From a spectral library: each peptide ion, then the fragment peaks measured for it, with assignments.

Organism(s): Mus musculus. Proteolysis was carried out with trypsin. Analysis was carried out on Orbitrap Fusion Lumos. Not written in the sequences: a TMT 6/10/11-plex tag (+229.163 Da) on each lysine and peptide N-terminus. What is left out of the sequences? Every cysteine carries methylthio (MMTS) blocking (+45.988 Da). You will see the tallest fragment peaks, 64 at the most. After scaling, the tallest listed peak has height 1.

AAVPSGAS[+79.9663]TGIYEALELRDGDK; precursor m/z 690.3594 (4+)
136.08,0.07 <imm Y>
171.08,0.03
210.09,0.03
214.12,0.03
224.10,0.05 <internal-PSG-H2O>
230.17,0.10 <intact tag>
242.11,0.02 <internal-PSG>
265.12,0.02 <internal-YE-CO>
293.11,0.04 <internal-YE>
301.21,0.04 <b1>
319.20,0.03
347.71,0.09
364.15,0.03 <internal-YEA>
372.25,0.25 <b2>
376.28,0.22 <y1>
382.17,0.03
392.23,0.04
417.74,0.02
426.74,0.03
443.32,0.08 <a3>
454.26,0.04
455.25,0.03
459.26,0.04
463.27,0.10
466.77,0.13 <y6++>
468.26,0.14
470.31,0.02
471.31,0.94 <b3>
477.27,0.06
483.76,0.05
487.77,0.03
496.77,0.16
505.32,0.03
505.78,0.11
522.23,0.03
531.29,0.06 <y7++>
540.24,0.02
548.32,0.11 <y3>
562.32,0.02
587.84,0.11 <y8++>
623.36,0.30 <y9++>
633.38,0.03
655.40,0.16 <b5>
663.35,0.06 <y4>
678.87,0.04 <y10-H2O++>
687.88,0.35 <y10++>
694.41,0.03 <b6-H2O>
712.42,0.22 <b6>
762.42,0.02
769.41,1.00 <y11++>
783.46,0.10 <b7>
825.95,0.19 <y12++>
852.48,0.07 <b8-H3PO4>
854.46,0.43 <y13++>
904.98,0.04 <y14++>
930.49,0.06
939.50,0.04 <y15-H3PO4++>
975.01,0.03 <y16-H3PO4++>
1003.52,0.06 <y17-H3PO4++>
1010.55,0.07 <b10-H3PO4>
1038.54,0.02
1047.04,0.06 <y18-H3PO4++>
1162.54,0.03
1383.69,0.02
Est. probability: 99%

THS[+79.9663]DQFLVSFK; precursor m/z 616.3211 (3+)
101.07,0.07 <imm Q>
102.05,0.05
110.07,0.09 <imm H>
120.08,0.21 <imm F>
178.32,0.20
183.11,0.05
199.11,0.06
227.10,0.09
230.17,0.51 <intact tag>
241.08,0.15
248.18,0.07
259.09,0.14
326.67,0.15 <b4-H3PO4++>
335.18,0.14
365.24,0.06
370.12,0.06
375.65,0.11 <b4++>
376.28,0.62 <y1>
376.70,0.14
384.17,0.21
390.70,0.62 <b5-H3PO4++>
425.69,0.33
439.24,0.05
439.68,0.84 <b5++>
441.72,0.13
450.23,0.29
458.28,0.07
464.23,0.32 <b6-H3PO4++>
468.28,0.06 <b2>
487.31,0.06
489.36,0.25
490.71,0.07
492.79,0.06
499.22,0.47
506.77,0.05
513.22,0.35 <b6++>
515.30,0.06
520.29,0.08
520.77,0.12 <b7-H3PO4++>
523.34,0.35 <y2>
526.30,0.05
529.32,0.11
559.86,0.09
563.31,0.05
584.80,0.08
588.36,0.09
588.43,0.11
590.38,0.06
590.88,0.08
610.38,1.00 <y3>
628.39,0.06
652.32,0.14 <b4-H3PO4>
659.47,0.06
663.38,0.10
709.44,0.73 <y4>
743.41,0.13
750.30,0.11 <b4>
780.38,0.14 <b5-H3PO4>
822.53,0.17 <y5>
830.45,0.05
878.36,0.10 <b5>
927.45,0.07 <b6-H3PO4>
952.55,0.05
1040.54,0.05 <b7-H3PO4>
Est. probability: 90%
Alternatives: T[+79.9663]HSDQFLVSFK (prob. 10%)

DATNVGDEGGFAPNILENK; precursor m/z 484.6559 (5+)
102.05,0.10 <imm E>
109.06,0.05
120.08,0.58 <imm F>
123.08,0.08
139.08,0.05
141.10,0.06
157.13,0.06
167.08,0.09
169.09,0.06
173.06,0.07 <internal-GD>
178.32,0.57
184.11,0.08 <internal-PN-CO>
200.14,0.07
212.10,0.52 <internal-PN>
227.07,0.06 <internal-DE-H2O>
227.10,0.06
230.17,0.41 <intact tag>
243.13,0.05 <internal-LE>
245.08,0.07 <internal-DE>
250.14,0.07
273.21,0.05
280.17,0.08
283.12,0.04
302.10,0.08 <internal-GDE>
325.19,0.22 <internal-PNI>
334.18,0.08
343.19,0.07
343.25,0.05
345.16,0.04
345.20,0.20 <b1>
356.14,0.05
368.23,0.07
376.28,0.34 <y1>
388.24,0.08 <a2>
416.23,0.36 <b2>
434.21,0.04
438.27,0.06 <internal-PNIL>
443.21,0.06
473.26,0.08
473.29,0.07 <y2-NH3>
489.29,0.05 <a3>
490.32,0.53 <y2>
499.27,0.22 <b3-H2O>
501.29,0.04
517.28,0.35 <b3>
593.36,0.05
601.35,0.17 <y3-H2O>
602.33,0.06 <y3-NH3>
603.33,0.11 <a4>
613.31,0.06 <b4-H2O>
619.36,0.57 <y3>
631.32,1.00 <b4>
702.40,0.06 <a5>
706.35,0.05
730.39,0.16 <b5>
732.45,0.27 <y4>
770.39,0.08 <b6-NH3>
784.38,0.07
787.42,0.09 <b6>
845.53,0.06 <y5>
885.41,0.05 <b7-NH3>
902.44,0.10 <b7>
1128.50,0.04 <b10-NH3>
1145.53,0.14 <b10>
Est. probability: 99%